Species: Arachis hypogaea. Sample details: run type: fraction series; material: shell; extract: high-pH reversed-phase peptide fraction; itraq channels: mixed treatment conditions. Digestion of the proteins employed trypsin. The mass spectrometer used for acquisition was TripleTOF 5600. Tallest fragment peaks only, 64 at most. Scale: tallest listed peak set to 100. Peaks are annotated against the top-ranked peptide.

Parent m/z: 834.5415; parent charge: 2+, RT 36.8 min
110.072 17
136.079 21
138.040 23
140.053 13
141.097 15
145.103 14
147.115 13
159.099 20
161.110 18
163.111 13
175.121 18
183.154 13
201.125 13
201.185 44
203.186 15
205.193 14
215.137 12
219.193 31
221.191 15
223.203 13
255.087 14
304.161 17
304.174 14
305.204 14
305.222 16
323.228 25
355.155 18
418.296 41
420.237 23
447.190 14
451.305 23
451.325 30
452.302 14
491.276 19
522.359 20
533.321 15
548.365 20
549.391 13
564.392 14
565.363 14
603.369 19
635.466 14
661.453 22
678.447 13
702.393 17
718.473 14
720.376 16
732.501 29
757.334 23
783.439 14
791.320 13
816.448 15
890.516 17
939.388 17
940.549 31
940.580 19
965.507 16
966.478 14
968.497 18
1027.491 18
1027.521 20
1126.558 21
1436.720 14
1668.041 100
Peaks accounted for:
- b1, 418.296
- y2, 548.365
- b2, 565.363
- y3, 661.453
- b3, 678.447
- precursor, 1668.041
Proposed sequence: (+304.21)-IFIETVLPK(+304.21) (probable)
Modifications: an iTRAQ 8-plex tag on the N-terminus and an iTRAQ 8-plex tag on K9
Molecular formula: C66[13C]14H134N16[15N]2O19
Monoisotopic mass: 1667.0483 Da
Precursor mass error: +12.1 ppm
Explained intensity: 17%
Cleavages seen: 5 of 8
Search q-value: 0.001
Observed mass: 1667.068 Da